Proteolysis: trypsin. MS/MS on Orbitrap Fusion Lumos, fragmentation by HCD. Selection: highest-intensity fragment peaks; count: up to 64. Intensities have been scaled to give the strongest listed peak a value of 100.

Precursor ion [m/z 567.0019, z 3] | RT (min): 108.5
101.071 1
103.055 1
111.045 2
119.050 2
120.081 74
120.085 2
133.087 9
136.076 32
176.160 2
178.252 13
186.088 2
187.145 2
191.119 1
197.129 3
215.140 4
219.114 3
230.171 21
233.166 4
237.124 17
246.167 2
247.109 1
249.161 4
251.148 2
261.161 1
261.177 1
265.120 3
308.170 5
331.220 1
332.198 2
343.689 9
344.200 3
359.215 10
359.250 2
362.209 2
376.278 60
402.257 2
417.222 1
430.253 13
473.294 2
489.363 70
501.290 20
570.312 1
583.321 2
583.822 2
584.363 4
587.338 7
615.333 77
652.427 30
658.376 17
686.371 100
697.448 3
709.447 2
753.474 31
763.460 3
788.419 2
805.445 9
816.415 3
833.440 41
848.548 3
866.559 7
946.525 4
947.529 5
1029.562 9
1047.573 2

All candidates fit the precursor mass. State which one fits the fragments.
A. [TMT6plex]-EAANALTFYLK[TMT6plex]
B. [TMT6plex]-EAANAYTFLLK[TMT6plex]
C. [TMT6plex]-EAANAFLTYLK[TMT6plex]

C - [TMT6plex]-EAANAFLTYLK[TMT6plex]. Matches (b and y ions) = 9 for A, 7 for B and 13 for C.

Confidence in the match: 99%
Fragment matches:
* 120.08 = imm. F
* 136.08 = imm. Y
* 186.09 = internal AN
* 187.15 = internal LT-CO
* 191.12 = internal AF-CO
* 197.13 = internal LT-H2O
* 215.14 = internal LT
* 219.11 = internal AF
* 230.17 = intact tag
* 233.17 = internal FL-CO
* 237.12 = internal TY-CO
* 247.11 = internal TY-H2O
* 261.16 = internal FL
* 265.12 = internal TY
* 331.22 = a1
* 332.20 = internal AFL
* 344.20 = internal FLT-H2O
* 359.22 = b1
* 359.25 = y1-NH3
* 362.21 = internal FLT
* 376.28 = y1
* 402.26 = a2
* 430.25 = b2
* 473.29 = a3
* 489.36 = y2
* 501.29 = b3
* 587.34 = a4
* 615.33 = b4
* 652.43 = y3
* 658.38 = a5
* 686.37 = b5
* 753.47 = y4
* 805.45 = a6
* 816.42 = b6-NH3
* 833.44 = b6
* 848.55 = y5-H2O
* 866.56 = y5
* 946.53 = b7
* 947.53 = b7 M+1
* 1029.56 = b8-H2O
* 1047.57 = b8